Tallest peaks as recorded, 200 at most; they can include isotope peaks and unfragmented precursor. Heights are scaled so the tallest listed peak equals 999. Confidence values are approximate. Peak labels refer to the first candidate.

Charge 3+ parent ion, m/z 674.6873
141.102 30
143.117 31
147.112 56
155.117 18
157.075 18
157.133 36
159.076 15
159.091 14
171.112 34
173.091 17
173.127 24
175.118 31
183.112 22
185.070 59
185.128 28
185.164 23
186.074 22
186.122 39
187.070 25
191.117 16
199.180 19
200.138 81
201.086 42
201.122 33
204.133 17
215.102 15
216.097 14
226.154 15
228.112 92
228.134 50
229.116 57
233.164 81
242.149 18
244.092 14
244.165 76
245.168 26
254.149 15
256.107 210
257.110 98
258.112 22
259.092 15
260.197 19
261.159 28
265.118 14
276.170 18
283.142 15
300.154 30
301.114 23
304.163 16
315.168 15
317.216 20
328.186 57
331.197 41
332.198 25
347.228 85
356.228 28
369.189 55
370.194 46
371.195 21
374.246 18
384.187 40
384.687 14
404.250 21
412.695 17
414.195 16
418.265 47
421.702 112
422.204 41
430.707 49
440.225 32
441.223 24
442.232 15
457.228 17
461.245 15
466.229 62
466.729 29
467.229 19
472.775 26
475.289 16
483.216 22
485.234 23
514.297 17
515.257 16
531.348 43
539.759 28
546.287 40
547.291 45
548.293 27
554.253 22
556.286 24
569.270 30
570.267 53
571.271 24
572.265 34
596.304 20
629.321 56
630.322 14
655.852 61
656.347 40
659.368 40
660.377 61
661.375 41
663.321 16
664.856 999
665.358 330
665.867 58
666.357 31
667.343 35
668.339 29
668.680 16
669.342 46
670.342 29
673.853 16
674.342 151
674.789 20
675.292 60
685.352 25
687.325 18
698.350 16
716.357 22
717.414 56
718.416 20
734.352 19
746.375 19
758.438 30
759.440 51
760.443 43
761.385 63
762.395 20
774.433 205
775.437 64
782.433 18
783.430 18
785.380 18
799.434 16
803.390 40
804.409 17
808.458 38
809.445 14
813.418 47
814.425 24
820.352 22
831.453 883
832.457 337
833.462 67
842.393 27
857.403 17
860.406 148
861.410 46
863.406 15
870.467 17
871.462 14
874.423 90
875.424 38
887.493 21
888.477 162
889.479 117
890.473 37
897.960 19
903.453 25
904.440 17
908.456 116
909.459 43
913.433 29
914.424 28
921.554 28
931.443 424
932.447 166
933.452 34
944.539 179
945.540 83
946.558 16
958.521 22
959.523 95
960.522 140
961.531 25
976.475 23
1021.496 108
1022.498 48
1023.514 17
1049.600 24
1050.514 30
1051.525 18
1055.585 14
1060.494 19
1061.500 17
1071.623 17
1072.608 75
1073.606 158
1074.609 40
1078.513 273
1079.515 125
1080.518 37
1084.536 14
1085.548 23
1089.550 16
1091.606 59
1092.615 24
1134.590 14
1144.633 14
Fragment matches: 147.112 [y1 +K]; 260.197 [y2 +L]; 347.228 [y3 +S]; 418.265 [y4 +A]; 531.348 [y5 +L]; 717.414 [y7 +GE]; 774.433 [y8 +G]; 831.453 [y9 +G]; 944.539 [y10 +I]; 472.775 [y10++]; 1091.606 [y11 +F]; 356.228 [b3 +K(+57.02)AV]; 514.297 [b5 +SA]; 629.321 [b6 +D]; 315.168 [b6++]; 716.357 [b7 +S]; 803.390 [b8 +S]; 860.406 [b9 +G]; 430.707 [b9++]; 931.443 [b10 +A]; 466.229 [b10++]; 1078.513 [b11 +F]; 539.759 [b11++]; 596.304 [b12++ +I]; 201.122 [y4-NH3++]; 1073.606 [y11-H2O]; 1144.633 [y12-H2O]; 746.375 [y16-NH3++]; 698.350 [b7-H2O]; 785.380 [b8-H2O]; 842.393 [b9-H2O]; 421.702 [b9-H2O++]; 913.433 [b10-H2O]; 914.424 [b10-NH3]; 1060.494 [b11-H2O]; 903.453 [a10]; 1050.514 [a11]; 143.117 [internal AV-CO]; 157.133 [internal LA-CO]; 159.076 [internal SA]; 171.112 [internal AV]; 185.128 [internal LA]; 187.070 [internal AD]; 216.097 [internal SGA]; 228.134 [internal IGG]; 233.164 [internal FI-CO]; 244.092 [internal GGE]; 261.159 [internal FI]; 300.154 [internal GEL]; 301.114 [internal GGGE]; 332.198 [internal AFI]; 422.204 [b9-H2O++ M+1]; 466.729 [b10++ M+1]; 467.229 [b10++ M+2]; 630.322 [b6 M+1]; 718.416 [y7 M+1]; 775.437 [y8 M+1]; 832.457 [y9 M+1]; 833.462 [y9 M+2]; 861.410 [b9 M+1]; 932.447 [b10 M+1]; 933.452 [b10 M+2]; 945.540 [y10 M+1]; 1051.525 [a11 M+1]; 1061.500 [b11-H2O M+1]; 1074.609 [y11-H2O M+1]; 1079.515 [b11 M+1]; 1080.518 [b11 M+2]; 1092.615 [y11 M+1]
Leading candidate: K(+57.02)AVSADSSGAFIGGGELASLK
How sure: 40%
Other contenders: (+57.02)-KAVSADSSGAFIGGGELASLK 15%; KAVSAD(+57.02)SSGAFIGGGELASLK 5%
The fragments leave the site open.
Observed mass: 2021.040 Da

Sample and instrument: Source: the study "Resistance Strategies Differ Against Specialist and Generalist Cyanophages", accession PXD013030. The proteins had been digested by trypsin. Fragment spectra were generated by HCD and measured on Q Exactive.